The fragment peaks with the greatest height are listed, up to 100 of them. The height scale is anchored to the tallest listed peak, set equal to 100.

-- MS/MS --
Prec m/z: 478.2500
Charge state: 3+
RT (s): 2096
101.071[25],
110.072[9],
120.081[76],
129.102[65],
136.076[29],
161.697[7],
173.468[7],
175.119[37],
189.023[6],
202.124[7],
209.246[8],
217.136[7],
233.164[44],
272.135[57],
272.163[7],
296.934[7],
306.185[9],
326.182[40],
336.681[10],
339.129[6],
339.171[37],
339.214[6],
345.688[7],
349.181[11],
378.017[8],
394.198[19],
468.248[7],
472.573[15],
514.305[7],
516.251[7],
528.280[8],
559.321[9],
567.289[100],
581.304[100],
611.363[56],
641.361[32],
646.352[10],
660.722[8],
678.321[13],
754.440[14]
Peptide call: RDPFRDSPLSSR [99%]
Mods: none
Molecular formula: C60H97N21O20
Mass error: +4.4 ppm
Intensity explained: 37%
From protein: Heat shock protein beta-8 (HSPB8, Q9UJY1)
Location: 18-29
Assignments: 175.119 -> y1, 349.181 -> y3, 559.321 -> y5, 646.352 -> y6, 581.304 -> y10^2+, 272.135 -> b2, 516.251 -> b4, 336.681 -> b5^2+, 394.198 -> b6^2+, 472.573 -> parent-17^3+, 120.081 -> immonium F

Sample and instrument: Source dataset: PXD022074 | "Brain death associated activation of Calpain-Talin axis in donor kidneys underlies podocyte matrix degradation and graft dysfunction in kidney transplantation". The specimen is from Homo sapiens. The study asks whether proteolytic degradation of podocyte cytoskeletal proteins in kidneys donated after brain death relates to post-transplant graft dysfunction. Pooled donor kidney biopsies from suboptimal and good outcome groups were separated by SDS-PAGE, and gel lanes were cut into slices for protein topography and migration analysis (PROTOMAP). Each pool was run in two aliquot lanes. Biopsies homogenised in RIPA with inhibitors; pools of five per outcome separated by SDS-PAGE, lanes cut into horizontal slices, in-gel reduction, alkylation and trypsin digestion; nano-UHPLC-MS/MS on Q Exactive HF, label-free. Experimental condition: run type: fraction series; material: kidney cortex biopsy, pooled; fraction: gel slice 19. Digest: trypsin. The measurements were made on Q Exactive HF.